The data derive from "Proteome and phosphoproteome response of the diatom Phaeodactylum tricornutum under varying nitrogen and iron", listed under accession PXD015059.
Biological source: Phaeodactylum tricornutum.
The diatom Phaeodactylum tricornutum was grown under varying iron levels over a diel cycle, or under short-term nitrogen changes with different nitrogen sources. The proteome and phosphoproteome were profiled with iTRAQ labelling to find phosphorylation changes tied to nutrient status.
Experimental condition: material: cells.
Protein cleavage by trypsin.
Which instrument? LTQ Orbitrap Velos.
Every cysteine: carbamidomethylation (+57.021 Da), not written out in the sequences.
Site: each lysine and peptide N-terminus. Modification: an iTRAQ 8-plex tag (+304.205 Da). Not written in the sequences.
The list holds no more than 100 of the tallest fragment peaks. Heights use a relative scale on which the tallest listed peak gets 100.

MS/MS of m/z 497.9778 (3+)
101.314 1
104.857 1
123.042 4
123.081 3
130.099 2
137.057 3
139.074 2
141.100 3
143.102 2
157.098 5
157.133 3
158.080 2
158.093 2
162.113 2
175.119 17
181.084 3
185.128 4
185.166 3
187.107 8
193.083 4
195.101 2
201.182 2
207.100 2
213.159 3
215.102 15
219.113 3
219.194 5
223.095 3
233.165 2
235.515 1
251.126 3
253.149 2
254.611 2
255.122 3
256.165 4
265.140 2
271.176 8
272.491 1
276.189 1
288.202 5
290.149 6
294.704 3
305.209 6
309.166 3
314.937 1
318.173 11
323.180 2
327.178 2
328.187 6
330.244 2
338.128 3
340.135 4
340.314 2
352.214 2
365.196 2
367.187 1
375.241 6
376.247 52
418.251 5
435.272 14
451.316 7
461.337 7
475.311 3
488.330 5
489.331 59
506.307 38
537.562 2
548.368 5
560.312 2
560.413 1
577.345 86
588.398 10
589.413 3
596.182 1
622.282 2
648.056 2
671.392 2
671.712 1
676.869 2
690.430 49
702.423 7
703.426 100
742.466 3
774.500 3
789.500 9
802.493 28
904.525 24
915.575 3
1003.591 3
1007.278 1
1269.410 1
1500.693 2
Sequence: AIVDVLAAFIR (confidence 99%)
Modifications: only the fixed ones
Theoretical neutral mass: 1490.9128 Da
Mass error: -0.8 ppm
Explained intensity: 78%
Cleavages seen: 10 of 10
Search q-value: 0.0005
Protein: Protein kinase domain-containing protein (PHATRDRAFT_50296, B7GDL8)
Species: Phaeodactylum tricornutum
Measured neutral mass: 1490.912 Da
Fragment ions: 175.119 is y1 | 288.202 is y2 | 435.272 is y3 | 506.307 is y4 | 577.345 is y5 | 690.430 is y6 | 789.500 is y7 | 904.525 is y8 | 1003.591 is y9 | 376.247 is b1 | 489.331 is b2 | 588.398 is b3 | 703.426 is b4 | 802.493 is b5 | 915.575 is b6 | 158.093 is y1-NH3 | 271.176 is y2-NH3 | 418.251 is y3-NH3 | 560.312 is y5-NH3 | 461.337 is a2 | 560.413 is a3 | 774.500 is a5 | 157.133 is internal-LA-CO | 185.128 is internal-LA | 185.166 is internal-IV-CO | 187.107 is internal-VD-CO | 213.159 is internal-IV | 215.102 is internal-VD | 219.113 is internal-AF | 256.165 is internal-LAA | 290.149 is internal-AAF | 328.187 is internal-IVD | 305.209 is whole tag